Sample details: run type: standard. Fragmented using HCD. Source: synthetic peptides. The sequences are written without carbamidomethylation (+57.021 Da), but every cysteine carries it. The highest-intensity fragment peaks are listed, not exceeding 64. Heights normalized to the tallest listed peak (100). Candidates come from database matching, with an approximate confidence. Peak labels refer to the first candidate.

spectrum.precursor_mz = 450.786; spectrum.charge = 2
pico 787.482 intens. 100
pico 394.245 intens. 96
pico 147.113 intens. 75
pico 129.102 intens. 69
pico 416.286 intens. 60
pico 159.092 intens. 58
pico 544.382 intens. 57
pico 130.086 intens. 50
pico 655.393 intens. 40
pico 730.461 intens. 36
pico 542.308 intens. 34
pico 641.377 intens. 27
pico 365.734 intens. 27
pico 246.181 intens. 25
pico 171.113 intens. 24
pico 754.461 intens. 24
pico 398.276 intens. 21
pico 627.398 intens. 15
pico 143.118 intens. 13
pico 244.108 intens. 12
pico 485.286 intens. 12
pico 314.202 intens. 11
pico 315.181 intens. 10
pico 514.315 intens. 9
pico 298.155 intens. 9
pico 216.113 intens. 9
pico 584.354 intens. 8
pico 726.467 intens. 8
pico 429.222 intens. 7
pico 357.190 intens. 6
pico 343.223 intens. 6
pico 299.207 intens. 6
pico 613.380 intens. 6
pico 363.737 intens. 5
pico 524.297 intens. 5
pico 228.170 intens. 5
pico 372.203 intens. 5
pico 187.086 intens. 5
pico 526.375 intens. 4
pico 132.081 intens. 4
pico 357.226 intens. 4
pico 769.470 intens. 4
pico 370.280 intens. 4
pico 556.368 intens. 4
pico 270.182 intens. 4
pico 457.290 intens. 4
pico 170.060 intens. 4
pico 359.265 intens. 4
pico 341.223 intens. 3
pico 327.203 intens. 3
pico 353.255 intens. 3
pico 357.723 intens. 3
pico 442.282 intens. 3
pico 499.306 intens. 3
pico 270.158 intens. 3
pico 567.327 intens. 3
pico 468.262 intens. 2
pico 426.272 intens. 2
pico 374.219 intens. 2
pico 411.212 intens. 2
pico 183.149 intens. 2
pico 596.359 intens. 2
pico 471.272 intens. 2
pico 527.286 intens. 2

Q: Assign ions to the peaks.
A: 129.102 is y1-H2O, 130.086 is y1-NH3, 143.118 is a2, 147.113 is y1, 159.092 is immonium W, 171.113 is b2, 216.113 is int GW-CO, 228.170 is y2-H2O, 244.108 is int GW, 246.181 is y2, 270.182 is int GIV, 299.207 is int KGI, 315.181 is int WK, 357.190 is b3, 359.265 is y3, 365.734 is y6++, 372.203 is int GWK, 394.245 is y7++, 398.276 is y4-H2O, 416.286 is y4, 429.222 is int GWKG, 457.290 is a4, 468.262 is b4-NH3, 485.286 is b4, 514.315 is a5, 524.297 is b5-H2O, 542.308 is b5, 544.382 is y5, 627.398 is a6, 655.393 is b6, 726.467 is a7, 730.461 is y6, 754.461 is b7, 787.482 is y7

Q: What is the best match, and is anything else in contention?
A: {"LGWKGIVK": 0.99}

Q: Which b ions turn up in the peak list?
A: b2, b3, b4, b5, b6 and b7.

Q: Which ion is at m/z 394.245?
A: m/z 394.245 is identified as y7++, representing the last 7 residues (GWKGIVK), charge 2+.

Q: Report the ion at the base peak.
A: The peak at m/z 787.482 belongs to y7, i.e. the last 7 residues (GWKGIVK), charge 1+.